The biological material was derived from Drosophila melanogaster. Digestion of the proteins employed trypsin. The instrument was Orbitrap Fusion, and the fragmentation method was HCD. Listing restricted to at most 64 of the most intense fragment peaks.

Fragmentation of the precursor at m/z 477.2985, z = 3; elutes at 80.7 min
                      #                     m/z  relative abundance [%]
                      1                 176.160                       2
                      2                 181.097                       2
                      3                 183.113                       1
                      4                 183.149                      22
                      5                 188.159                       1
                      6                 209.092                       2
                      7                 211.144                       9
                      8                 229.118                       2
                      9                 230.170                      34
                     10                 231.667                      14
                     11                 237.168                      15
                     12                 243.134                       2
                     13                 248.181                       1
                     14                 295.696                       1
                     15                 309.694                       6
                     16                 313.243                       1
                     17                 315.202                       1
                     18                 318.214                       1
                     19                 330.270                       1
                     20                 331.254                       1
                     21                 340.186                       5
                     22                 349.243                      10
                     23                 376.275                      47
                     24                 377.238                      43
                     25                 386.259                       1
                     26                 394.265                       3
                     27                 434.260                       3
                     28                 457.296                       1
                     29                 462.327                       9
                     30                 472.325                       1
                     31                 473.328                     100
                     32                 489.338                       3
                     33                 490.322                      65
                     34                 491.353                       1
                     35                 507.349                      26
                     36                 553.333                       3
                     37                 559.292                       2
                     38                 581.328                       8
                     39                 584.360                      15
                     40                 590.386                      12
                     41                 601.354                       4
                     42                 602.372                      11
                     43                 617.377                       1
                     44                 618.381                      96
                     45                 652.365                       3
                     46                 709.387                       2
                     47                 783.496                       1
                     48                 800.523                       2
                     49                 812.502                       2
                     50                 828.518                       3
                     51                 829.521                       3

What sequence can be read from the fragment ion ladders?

The uncharged mass of the precursor at m/z 477.2985 (3+) is 1428.874 Da.

Stepping through the y ions from the C-terminus, beginning from water plus a proton (19.018):
y1 376.275: +357.257 = K(+229.16)
y2 473.328: +97.053 = P
y3 602.372: +129.044 = E
y5 812.502: +210.130 = perhaps L/I + P (order unknown)
Spacing between the final y ion and MH+: 617.38 = a gap, not read here

The b series goes from the N-terminus, and its starting value is a proton (1.007):
b1 377.238: +376.231 = F with the terminal +229.16
b2 490.322: +113.084 = L/I
b3 618.381: +128.059 = Q
b5 828.518: +210.137 = perhaps L/I + P (order unknown)
The whole peptide (MH+ - H2O) lies 583.35 above the last b ion, matching a gap, not read here

From these steps alone: (+229.16)-FLQ[gap 210.137]EPK(+229.16). Read L as L or I.

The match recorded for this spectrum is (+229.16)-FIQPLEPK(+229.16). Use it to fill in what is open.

PL accounts for the 210.137 gap (calc. 210.137).
Peptide mass: 1428.875 Da (calculated).

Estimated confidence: 99%
Peak labels: 183.15 is PL-CO internal; 211.14 is PL internal; 230.17 is intact tag; 237.17 is y2^2; 243.13 is LE internal; 340.19 is PLE internal; 349.24 is a1; 376.28 is y1; 377.24 is b1; 462.33 is a2; 473.33 is y2; 490.32 is b2; 584.36 is y3-H2O; 590.39 is a3; 601.35 is b3-NH3; 602.37 is y3; 618.38 is b3; 800.52 is a5; 812.50 is y5; 828.52 is b5; 829.52 is b5 iso1